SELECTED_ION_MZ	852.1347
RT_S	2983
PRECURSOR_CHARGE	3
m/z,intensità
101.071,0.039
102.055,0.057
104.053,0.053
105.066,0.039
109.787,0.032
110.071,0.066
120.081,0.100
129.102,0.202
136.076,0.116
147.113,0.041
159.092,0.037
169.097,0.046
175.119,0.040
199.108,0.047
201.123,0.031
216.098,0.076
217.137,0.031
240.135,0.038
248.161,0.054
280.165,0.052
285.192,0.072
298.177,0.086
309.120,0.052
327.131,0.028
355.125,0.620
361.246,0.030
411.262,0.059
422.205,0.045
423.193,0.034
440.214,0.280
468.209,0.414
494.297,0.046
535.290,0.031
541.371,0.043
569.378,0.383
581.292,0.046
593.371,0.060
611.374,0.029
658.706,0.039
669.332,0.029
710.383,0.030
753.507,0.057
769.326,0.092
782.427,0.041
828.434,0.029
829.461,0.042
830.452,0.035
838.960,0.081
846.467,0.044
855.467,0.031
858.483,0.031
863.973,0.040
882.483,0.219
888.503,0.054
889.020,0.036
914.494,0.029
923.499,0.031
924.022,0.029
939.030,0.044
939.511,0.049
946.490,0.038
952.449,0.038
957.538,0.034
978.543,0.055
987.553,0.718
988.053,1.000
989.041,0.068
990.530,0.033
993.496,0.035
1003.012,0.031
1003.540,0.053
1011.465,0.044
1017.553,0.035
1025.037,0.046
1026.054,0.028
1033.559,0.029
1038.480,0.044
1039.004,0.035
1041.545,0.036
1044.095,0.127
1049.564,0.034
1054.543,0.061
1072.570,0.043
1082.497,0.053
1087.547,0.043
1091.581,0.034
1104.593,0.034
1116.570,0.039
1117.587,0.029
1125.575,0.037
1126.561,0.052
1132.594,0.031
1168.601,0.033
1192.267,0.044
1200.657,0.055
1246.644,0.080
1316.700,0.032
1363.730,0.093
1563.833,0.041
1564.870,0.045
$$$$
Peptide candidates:
#1 [Gln->pyro-Glu]-QAGDLLPTVITVYKDKSFSFITK	0.99
Mods: cyclisation to pyroglutamate on the N-terminus
Monoisotopic mass: 2553.3730 Da
Intensity explained: 57%
Bond coverage: 15 of 22
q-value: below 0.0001
Precursor neutral mass: 2553.382 Da
Matched peaks:
147.11 y_1
248.16 y_2
361.25 y_3
298.18 y_5 2+
957.54 y_8
1072.57 y_9
1200.66 y_10
1363.73 y_11
1563.83 y_13
782.43 y_13 2+
838.96 y_14 2+
888.50 y_15 2+
939.03 y_16 2+
987.55 y_17 2+
1044.10 y_18 2+
355.13 b_4
468.21 b_5
581.29 b_6
129.10 y_1-H2O
830.45 y_14-NH3 2+
978.54 y_17-H2O 2+
327.13 a_4
440.21 a_5
846.47 prec-NH3 3+
411.26 internal LPTV
535.29 internal YKDK
611.37 internal PTVITV
101.07 imm Q
120.08 imm F
136.08 imm Y
988.05 y_17 2+ iso1

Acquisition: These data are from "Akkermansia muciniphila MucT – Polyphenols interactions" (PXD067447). The specimen is from Akkermansia muciniphila ATCC BAA-835. Sample details: strain: MucT (ATCC BAA-835); material: cells; medium: basal medium; treatment: vehicle control; time: 21 h. For digestion, trypsin was used. Recorded with HCD fragmentation (instrument: Orbitrap Exploris 480).